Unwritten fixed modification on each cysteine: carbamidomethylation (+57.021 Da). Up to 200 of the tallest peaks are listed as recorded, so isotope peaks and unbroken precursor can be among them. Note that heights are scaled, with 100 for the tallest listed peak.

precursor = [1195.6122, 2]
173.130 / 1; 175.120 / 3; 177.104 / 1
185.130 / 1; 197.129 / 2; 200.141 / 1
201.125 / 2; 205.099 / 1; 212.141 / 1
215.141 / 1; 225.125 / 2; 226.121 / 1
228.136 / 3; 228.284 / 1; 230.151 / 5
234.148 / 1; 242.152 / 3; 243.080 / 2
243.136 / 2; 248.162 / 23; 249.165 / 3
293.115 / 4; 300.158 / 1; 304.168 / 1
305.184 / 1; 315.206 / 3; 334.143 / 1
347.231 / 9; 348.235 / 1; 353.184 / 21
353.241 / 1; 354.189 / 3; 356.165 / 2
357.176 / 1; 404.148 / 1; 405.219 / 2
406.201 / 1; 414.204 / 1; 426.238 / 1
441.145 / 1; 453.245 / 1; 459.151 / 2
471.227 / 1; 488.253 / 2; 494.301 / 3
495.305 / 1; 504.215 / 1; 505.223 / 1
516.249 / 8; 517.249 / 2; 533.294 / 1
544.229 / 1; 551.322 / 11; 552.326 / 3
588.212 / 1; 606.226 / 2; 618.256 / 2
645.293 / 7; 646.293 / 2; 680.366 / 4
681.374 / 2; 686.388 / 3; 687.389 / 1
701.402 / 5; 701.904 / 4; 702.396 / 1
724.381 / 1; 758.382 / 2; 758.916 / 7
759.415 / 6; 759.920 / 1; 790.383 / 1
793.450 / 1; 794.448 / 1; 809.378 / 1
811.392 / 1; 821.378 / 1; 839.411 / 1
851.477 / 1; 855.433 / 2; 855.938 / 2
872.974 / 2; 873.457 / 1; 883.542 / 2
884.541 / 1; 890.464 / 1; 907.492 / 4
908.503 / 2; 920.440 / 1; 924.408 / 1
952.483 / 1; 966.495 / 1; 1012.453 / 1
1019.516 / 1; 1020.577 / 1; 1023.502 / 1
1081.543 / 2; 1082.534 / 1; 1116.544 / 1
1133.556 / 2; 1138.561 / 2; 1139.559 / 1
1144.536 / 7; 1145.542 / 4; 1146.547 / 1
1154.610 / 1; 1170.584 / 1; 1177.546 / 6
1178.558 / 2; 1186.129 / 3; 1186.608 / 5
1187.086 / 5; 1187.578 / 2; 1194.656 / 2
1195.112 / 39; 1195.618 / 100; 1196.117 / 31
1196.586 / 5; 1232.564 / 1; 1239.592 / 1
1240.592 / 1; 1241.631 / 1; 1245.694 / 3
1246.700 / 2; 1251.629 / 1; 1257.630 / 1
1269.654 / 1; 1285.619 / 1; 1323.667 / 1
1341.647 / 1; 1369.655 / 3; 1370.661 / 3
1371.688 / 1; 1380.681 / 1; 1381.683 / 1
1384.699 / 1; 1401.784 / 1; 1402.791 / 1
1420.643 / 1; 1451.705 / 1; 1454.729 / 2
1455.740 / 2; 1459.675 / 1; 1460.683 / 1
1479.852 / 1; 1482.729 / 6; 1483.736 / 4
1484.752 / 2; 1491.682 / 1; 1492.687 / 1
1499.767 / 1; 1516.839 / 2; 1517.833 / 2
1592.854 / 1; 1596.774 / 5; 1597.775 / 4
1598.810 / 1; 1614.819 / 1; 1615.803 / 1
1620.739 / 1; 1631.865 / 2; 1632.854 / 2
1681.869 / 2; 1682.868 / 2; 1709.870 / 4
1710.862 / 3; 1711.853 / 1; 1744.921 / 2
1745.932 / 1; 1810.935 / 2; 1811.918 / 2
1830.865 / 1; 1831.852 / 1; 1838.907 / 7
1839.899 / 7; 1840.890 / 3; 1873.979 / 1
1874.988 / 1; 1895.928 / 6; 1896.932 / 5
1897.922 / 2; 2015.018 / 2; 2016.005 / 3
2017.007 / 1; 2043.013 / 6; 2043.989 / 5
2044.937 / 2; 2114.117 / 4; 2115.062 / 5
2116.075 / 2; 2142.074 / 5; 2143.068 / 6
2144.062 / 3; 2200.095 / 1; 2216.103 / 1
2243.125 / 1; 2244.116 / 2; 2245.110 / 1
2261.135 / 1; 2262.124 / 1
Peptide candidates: none found

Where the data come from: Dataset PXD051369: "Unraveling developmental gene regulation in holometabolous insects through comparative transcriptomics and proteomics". The sample was prepared from Bombyx mori. Conditions of this sample: material: whole animal; time: egg, freshly laid (white); stage: egg. The enzyme used for digestion was trypsin. MS/MS on Orbitrap Exploris 480, fragmentation by HCD.